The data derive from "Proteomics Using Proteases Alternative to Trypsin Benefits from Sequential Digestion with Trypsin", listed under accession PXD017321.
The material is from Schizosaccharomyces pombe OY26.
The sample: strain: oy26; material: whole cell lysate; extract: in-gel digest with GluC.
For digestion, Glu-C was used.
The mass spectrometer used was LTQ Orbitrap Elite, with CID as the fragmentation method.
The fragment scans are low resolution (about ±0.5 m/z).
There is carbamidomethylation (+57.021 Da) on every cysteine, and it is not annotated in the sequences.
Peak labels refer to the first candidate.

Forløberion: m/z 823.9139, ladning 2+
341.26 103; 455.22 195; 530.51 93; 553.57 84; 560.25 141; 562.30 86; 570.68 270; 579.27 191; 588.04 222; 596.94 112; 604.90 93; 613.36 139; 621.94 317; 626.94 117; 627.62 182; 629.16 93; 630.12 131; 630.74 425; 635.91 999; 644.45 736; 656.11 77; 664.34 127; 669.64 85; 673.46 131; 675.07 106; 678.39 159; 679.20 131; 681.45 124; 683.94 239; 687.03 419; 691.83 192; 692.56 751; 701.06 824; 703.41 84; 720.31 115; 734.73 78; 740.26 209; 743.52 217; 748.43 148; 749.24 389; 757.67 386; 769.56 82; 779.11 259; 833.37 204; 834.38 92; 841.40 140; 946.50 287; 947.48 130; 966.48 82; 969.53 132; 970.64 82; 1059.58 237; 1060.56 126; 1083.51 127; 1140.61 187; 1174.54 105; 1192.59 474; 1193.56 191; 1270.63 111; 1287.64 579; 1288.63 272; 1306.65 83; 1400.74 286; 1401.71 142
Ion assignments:
- y(6), 678.39
- y(8) +CK, 966.48
- y(10) +PE, 1192.59
- y(10)^2, 596.94
- y(11) +N, 1306.65
- b(3) +ILN, 341.26
- b(4) +N, 455.22
- b(6) +PE, 681.45
- b(7) +C, 841.40
- b(8) +K, 969.53
- b(9) +N, 1083.51
- b(10) +G, 1140.61
- b(11) +F, 1287.64
- b(11)^2, 644.45
- b(12) +I, 1400.74
- b(12)^2, 701.06
- b(13)^2 +L, 757.67
- y(10)-18, 1174.54
- b(6)-17, 664.34
- b(11)-17, 1270.63
- b(8) 13C, 970.64
- y(10) 13C, 1193.56
- b(11) 13C, 1288.63
- b(12) 13C, 1401.71
Shortlist: {"ILNNPECKNGFILD": "99%"}
Mass error: -0.1 ppm; Matched intensity: 41%; Bond coverage: 10 of 13; Protein match: Adenylate kinase (adk1, P33075); Location: 75-88; Species: Schizosaccharomyces pombe; Precursor neutral mass: 1645.813 Da; Peptide ends: one end was not made by the enzyme